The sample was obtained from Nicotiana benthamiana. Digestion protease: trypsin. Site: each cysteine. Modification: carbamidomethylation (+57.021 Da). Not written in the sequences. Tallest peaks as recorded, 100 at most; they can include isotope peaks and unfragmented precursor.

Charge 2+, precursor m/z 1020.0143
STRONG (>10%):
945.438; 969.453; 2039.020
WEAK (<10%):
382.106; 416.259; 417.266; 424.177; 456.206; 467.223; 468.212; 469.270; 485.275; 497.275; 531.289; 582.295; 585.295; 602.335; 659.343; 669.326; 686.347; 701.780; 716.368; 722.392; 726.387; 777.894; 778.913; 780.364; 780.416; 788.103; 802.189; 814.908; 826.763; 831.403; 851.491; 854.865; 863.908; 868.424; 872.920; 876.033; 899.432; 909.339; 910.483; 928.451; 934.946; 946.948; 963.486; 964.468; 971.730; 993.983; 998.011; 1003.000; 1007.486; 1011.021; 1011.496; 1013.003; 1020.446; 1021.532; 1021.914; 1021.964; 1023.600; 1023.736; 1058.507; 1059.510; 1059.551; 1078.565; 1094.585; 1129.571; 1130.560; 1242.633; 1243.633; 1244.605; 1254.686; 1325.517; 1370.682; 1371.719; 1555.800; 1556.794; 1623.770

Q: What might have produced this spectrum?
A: IGANEPSQLAINDNAN[Deamidated]GLAR, probability 98%

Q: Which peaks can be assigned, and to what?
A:
y(4)+ 416.259
y(5)+ 531.289
y(6)+ 602.335
y(7)+ 716.368
y(8)+ 831.403
y(9)+ 945.438
y(10)+ 1058.507
y(11)+ 1129.571
y(12)+ 1242.633
y(13)+ 1370.682
y(15)++ 777.894
y(17)++ 899.432
y(18)++ 934.946
y(19)++ 963.486
b(6)+ 582.295
b(7)+ 669.326
b(11)+ 1094.585
b(16)+ 1623.770
y(6)-NH3+ 585.295
b(5)-H2O+ 467.223
b(5)-NH3+ 468.212
b(8)-NH3+ 780.364
b(10)-NH3+ 964.468
parent-H2O++ 1011.021
parent-NH3++ 1011.496
parent+ 2039.020
internal-PSQLA 497.275
y(4)+ isotope 417.266
y(10)+ isotope 1059.510
y(12)+ isotope 1243.633